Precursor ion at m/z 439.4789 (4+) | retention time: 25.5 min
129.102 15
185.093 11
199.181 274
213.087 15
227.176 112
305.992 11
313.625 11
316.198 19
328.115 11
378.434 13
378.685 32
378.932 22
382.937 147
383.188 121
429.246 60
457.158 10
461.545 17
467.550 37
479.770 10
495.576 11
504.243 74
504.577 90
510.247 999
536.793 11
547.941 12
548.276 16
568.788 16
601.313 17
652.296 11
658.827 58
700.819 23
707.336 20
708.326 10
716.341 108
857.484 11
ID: LLPDDENTPEKRAEK (secure, 99%)
PTMs: none; Elemental formula: C74H123N21O28; Theoretical neutral mass: 1753.8846 Da; Matched intensity: 85%; From protein: Recoverin (RCVRN, P35243); Stretches of unproven order: P9-E10, K11-K15
Peak annotations: y5^2 (316.20), y7 (857.48), y7^2 (429.25), y8^2 (479.77), y9^2 (536.79), y10^2 (601.31), y11^2 (658.83), y12^2 (716.34), y13^3 (510.25), y13^4 (382.94), y14^3 (547.94), b2 (227.18), y1-H2O (129.10), y12-H2O^2 (707.34), a2 (199.18), internal PD-CO (185.09), internal PD (213.09), internal PDD (328.12), internal PDDE (457.16), y13^4 13C (383.19), y14^3 13C (548.28)

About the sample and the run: The analysed material came from Homo sapiens. Peptides were produced with trypsin as the protease. Fragmentation method: HCD.